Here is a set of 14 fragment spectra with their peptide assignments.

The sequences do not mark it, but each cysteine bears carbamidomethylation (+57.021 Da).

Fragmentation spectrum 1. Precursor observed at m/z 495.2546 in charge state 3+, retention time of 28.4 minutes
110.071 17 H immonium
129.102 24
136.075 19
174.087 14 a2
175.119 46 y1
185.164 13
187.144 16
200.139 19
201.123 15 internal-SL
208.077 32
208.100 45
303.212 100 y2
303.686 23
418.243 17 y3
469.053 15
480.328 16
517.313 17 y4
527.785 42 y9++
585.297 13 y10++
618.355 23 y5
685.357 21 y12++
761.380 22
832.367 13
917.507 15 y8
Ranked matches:
#1 NSLDHGIETVDKR, 99%
Chemical formula: C61H102N20O23
Bonds covered: 9 of 12

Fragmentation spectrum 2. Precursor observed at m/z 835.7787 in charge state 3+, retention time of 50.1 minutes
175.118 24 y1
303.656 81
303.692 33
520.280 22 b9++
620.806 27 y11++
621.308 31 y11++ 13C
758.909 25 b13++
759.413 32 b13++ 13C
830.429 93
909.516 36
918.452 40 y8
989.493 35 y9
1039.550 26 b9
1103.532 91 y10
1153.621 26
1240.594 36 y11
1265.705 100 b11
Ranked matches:
#1 ARLEQLQAEILHNAGQTTENLR, 90%
Chemical formula: C105H177N35O36
Bonds covered: 6 of 21

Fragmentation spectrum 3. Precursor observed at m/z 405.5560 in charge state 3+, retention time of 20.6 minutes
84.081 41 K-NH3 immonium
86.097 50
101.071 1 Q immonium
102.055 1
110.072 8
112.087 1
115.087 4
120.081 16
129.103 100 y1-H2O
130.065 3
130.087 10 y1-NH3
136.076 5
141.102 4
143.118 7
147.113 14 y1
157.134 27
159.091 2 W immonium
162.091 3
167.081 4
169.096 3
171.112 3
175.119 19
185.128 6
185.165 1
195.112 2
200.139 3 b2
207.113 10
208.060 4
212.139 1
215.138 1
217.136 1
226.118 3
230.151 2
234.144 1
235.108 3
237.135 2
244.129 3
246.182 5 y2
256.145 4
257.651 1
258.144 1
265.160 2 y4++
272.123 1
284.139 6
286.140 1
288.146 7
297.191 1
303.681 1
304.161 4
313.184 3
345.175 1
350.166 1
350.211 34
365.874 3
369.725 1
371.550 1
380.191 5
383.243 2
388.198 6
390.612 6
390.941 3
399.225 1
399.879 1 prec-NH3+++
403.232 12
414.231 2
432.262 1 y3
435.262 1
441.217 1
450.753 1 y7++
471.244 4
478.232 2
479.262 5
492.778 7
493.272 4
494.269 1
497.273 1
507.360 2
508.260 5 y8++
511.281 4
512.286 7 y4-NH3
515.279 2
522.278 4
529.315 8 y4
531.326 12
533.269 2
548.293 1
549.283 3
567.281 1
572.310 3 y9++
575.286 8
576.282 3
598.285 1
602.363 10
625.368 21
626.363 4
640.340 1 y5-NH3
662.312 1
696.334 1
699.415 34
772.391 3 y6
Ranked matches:
#1 AKDKDQPWVK, 90%
Chemical formula: C55H87N15O16
Bonds covered: 8 of 9
Further peaks fit a co-eluting peptide: TKDGIPAKVER [z=3] - 175.119 is y1; 230.151 is b2; 304.161 is y2; 345.175 is b3; 403.232 is y3; 515.279 is b5; 531.326 is y4; 602.363 is y5; 699.415 is y6

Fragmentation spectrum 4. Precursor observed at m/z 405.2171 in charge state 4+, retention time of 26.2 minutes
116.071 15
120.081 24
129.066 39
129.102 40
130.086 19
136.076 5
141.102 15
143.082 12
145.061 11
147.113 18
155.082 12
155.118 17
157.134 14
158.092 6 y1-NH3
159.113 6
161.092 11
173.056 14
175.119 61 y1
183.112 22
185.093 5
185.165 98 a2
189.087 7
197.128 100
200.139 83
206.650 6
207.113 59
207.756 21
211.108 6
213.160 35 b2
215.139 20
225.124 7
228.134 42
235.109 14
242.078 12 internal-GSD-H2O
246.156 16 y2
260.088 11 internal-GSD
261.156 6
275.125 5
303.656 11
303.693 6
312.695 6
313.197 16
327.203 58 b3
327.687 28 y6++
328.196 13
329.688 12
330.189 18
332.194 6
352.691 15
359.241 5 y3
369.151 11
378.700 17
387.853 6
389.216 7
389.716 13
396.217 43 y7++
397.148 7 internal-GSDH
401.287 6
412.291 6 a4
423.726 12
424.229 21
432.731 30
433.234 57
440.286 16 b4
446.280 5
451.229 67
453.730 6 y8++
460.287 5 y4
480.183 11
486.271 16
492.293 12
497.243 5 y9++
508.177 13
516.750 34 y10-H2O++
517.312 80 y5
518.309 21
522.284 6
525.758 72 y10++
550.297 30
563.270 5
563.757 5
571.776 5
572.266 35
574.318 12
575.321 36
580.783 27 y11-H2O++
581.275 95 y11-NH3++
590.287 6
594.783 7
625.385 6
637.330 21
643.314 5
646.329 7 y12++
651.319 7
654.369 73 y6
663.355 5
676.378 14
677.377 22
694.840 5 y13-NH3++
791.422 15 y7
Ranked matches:
#1 VINIQGSDHHGTIAR, 99%
Chemical formula: C68H112N24O22
Bonds covered: 13 of 14

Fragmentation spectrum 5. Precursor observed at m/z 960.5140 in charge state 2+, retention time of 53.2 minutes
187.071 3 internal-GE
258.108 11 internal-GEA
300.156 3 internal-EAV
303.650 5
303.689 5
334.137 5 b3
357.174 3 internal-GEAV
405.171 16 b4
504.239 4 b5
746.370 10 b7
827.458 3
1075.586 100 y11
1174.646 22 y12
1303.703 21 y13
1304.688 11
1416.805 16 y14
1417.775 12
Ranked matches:
#1 FGEAVLEVPVSVSAFAAAR, 90%
Chemical formula: C88H138N22O26
Bonds covered: 6 of 18

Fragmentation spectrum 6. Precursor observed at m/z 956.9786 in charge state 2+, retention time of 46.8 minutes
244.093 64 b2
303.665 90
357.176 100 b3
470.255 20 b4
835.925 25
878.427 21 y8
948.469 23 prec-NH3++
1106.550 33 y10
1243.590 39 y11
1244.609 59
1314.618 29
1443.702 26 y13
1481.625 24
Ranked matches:
#1 NELLEAHDITETIGAMR, 90%
Chemical formula: C80H133N23O29S
Bonds covered: 6 of 16

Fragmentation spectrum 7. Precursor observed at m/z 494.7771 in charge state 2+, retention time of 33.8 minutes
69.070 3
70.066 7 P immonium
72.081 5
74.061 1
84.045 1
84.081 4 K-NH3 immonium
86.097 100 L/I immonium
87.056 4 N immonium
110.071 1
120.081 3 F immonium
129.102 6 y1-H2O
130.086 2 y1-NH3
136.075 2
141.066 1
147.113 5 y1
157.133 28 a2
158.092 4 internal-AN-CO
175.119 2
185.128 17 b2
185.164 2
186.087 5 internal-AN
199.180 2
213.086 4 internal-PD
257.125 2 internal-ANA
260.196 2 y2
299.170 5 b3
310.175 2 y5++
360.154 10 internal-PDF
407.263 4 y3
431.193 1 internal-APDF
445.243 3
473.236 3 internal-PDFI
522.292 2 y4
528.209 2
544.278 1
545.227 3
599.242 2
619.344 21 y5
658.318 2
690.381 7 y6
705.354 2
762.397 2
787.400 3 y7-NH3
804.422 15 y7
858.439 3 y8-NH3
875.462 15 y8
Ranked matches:
#1 IANAPDFIK, 99%
Chemical formula: C46H73N11O13
Bonds covered: 8 of 8

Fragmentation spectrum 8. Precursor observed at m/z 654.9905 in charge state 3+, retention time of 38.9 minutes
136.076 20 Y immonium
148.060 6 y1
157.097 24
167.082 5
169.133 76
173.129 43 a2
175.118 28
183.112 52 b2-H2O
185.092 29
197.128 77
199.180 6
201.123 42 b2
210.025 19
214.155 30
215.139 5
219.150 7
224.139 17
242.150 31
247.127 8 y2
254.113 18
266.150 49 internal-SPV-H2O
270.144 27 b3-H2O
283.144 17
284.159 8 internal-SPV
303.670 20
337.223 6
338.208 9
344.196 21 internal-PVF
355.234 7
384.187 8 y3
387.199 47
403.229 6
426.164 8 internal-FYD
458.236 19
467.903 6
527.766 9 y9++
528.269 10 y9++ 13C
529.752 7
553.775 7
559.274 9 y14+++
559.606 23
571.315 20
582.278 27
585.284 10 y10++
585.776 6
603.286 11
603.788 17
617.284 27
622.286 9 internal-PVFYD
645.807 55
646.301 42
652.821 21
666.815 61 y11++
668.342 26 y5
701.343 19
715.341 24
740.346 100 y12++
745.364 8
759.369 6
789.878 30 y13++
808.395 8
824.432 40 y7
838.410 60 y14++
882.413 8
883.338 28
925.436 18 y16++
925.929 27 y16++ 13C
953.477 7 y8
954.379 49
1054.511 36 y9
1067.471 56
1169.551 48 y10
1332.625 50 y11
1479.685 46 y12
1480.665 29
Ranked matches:
#1 ISSPVFYDTEGVRQHVE, 99%
Chemical formula: C87H131N23O29
Bonds covered: 14 of 16

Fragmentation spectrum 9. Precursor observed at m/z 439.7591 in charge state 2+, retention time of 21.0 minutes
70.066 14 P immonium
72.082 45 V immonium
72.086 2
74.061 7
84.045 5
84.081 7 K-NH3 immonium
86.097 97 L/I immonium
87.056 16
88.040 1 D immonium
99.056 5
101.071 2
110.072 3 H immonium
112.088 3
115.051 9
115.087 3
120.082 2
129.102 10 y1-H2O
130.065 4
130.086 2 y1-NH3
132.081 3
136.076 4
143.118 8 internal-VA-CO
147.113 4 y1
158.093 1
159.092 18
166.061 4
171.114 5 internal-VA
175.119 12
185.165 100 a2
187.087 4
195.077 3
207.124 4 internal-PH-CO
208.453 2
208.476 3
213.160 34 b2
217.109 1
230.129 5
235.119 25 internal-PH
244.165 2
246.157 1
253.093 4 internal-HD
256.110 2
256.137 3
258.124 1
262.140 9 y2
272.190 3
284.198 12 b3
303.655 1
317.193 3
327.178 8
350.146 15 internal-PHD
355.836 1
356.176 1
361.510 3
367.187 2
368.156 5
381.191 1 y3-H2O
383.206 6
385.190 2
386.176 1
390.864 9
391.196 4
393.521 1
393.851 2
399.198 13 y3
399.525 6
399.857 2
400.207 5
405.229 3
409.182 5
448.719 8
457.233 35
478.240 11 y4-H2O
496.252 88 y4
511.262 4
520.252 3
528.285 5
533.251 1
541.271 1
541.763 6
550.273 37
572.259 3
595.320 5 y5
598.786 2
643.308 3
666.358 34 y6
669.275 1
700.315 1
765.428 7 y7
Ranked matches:
#1 LVAVPHDK, 99%
Chemical formula: C40H67N11O11
Bonds covered: 7 of 7

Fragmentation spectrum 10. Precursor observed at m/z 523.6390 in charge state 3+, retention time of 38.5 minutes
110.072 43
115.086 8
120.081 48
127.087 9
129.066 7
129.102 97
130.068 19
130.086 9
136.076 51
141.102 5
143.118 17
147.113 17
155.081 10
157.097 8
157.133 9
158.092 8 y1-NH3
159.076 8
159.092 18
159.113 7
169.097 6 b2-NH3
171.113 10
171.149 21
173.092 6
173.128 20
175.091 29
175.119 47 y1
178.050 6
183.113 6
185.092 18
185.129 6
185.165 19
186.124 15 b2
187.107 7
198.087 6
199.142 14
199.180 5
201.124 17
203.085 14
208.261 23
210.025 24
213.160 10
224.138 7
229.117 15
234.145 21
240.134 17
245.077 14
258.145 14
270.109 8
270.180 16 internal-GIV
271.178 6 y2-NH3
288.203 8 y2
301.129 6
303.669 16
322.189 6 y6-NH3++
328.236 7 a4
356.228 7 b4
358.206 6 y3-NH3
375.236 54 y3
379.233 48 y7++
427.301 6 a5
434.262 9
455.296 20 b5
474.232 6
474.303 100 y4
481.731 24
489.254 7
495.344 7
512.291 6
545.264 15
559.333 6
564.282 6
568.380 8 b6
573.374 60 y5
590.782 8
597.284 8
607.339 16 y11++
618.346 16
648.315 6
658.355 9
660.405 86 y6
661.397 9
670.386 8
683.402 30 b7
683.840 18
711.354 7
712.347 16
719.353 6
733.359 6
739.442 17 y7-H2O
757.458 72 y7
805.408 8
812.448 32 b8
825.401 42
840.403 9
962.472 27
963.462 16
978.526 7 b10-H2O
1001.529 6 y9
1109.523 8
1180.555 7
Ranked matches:
#1 GKGIVLDEPSVVSIR, 99%
Chemical formula: C69H121N19O22
Bonds covered: 12 of 14

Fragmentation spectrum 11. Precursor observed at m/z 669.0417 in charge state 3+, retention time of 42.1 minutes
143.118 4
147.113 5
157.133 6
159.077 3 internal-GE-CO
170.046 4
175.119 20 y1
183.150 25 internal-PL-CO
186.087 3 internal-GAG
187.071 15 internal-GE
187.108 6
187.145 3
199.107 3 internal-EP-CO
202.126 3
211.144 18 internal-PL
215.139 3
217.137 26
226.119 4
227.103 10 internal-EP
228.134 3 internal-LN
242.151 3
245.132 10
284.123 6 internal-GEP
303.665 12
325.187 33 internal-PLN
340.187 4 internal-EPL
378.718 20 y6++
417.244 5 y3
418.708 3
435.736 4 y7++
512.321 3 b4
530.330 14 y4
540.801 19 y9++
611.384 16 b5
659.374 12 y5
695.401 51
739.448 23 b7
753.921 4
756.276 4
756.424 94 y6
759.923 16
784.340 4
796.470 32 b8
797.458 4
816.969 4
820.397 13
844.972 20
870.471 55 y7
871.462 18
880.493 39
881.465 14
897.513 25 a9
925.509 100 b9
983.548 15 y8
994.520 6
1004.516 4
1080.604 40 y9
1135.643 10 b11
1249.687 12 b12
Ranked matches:
#1 LREIVGAGEPLNPEIIER, 99%
Chemical formula: C88H149N25O28
Bonds covered: 12 of 17

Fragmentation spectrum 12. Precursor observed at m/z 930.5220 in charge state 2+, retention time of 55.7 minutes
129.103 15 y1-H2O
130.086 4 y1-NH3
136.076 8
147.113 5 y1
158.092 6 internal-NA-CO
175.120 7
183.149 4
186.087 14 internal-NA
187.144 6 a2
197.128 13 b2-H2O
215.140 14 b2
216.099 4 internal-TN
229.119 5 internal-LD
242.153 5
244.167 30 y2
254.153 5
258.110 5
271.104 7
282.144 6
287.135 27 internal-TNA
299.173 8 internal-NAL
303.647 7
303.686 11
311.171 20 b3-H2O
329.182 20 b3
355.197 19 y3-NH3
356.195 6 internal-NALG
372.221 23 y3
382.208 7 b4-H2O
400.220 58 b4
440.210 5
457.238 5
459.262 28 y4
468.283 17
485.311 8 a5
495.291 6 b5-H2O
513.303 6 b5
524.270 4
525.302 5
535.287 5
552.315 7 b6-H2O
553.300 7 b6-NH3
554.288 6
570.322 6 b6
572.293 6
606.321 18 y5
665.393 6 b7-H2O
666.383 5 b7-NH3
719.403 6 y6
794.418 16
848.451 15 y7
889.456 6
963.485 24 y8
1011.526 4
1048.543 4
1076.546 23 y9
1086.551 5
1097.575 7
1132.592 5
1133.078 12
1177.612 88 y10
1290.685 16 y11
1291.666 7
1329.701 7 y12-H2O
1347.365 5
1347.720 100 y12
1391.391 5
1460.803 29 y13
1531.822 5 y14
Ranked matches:
#1 LTNALGITLDELFSQPK, 90%
Chemical formula: C84H138N20O27
Bonds covered: 15 of 16

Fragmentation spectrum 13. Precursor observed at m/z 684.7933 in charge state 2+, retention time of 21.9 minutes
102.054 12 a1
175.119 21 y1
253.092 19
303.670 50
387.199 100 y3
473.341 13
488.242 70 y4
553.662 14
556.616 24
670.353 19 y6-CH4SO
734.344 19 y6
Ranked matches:
#1 EAGETM[+15.9949]M[+15.9949]VTPDR, 90%
Chemical formula: C53H89N15O23S2
Bonds covered: 4 of 11

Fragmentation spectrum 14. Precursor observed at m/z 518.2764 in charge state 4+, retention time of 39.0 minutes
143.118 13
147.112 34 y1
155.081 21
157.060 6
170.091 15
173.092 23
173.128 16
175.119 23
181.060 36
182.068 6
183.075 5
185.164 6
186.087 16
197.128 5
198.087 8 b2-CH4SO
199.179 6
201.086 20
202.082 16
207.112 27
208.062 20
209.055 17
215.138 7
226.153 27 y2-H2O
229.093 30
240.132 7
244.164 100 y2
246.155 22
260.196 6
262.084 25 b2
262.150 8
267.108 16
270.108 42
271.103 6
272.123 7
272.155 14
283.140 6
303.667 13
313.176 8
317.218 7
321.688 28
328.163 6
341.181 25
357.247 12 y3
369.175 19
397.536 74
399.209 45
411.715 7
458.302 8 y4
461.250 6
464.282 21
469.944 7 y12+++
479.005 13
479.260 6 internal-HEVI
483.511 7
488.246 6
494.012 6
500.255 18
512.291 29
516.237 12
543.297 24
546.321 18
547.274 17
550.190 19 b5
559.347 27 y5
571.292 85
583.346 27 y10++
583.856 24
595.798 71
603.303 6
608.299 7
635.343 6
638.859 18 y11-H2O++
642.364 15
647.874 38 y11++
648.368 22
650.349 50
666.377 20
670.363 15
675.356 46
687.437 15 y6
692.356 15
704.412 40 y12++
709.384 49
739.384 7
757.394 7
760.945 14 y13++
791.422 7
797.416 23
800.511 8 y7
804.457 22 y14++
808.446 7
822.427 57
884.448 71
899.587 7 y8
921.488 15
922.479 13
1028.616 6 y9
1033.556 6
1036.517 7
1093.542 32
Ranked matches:
#1 NM[+15.9949]SNSLIEHEVIKTTLPK, 99%
Chemical formula: C89H152N24O30S
Bonds covered: 15 of 17

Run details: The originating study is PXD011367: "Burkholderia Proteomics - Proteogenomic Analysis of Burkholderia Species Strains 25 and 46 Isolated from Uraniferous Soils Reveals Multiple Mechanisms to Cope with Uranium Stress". Origin (species): Burkholderia sp. H5.7(2011). Experimental condition: strain: SRS-46; genome: SAMN08567954; material: cells; treatment: uranyl nitrate; dose: 1000 µM uranium; time: 1 day; medium: 4 M medium with 0.04% yeast extract. The proteins underwent trypsin digestion. The experiment used Q Exactive as its mass spectrometer.